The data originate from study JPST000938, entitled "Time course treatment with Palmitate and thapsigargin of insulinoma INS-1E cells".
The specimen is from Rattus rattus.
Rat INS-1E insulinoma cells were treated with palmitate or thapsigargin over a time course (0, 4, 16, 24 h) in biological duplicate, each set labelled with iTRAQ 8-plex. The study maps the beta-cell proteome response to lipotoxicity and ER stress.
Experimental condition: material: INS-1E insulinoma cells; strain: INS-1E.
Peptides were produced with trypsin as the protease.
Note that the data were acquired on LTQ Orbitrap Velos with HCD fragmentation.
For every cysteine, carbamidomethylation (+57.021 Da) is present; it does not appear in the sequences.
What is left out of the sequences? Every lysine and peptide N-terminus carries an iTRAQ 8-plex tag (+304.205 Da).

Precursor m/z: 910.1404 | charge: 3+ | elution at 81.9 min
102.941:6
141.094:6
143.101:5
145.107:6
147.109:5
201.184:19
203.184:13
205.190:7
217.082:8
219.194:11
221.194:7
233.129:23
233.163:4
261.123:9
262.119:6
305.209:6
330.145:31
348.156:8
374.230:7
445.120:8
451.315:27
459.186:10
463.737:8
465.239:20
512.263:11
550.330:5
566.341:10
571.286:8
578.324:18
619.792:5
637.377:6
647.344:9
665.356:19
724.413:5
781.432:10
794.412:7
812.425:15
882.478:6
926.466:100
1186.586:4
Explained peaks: y1 +K 451.315 | y2 +D 566.341 | y3 +A 637.377 | y4 +S 724.413 | y5 +G 781.432 | y6 +T 882.478 | b1 +C 465.239 | b2 +L 578.324 | b3 +S 665.356 | b4 +F 812.425 | b5 +N 926.466 | b7 +PY 1186.586 | b3-H2O 647.344 | b4-H2O 794.412 | a2 550.330 | SE internal 217.082 | PY-CO internal 233.129 | PY internal 261.123 | FN internal 262.119 | PYS-H2O internal 330.145 | PYS internal 348.156 | tag ion 305.209
First choice: CLSFNPYSEFILATGSADK - secure, 99%
Error: -1.7 ppm | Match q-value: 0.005 | Protein: Histone-binding protein RBBP7 (Rbbp7, Q71UF4) | Neutral mass: 2727.399 Da | Termini: one end was not made by the enzyme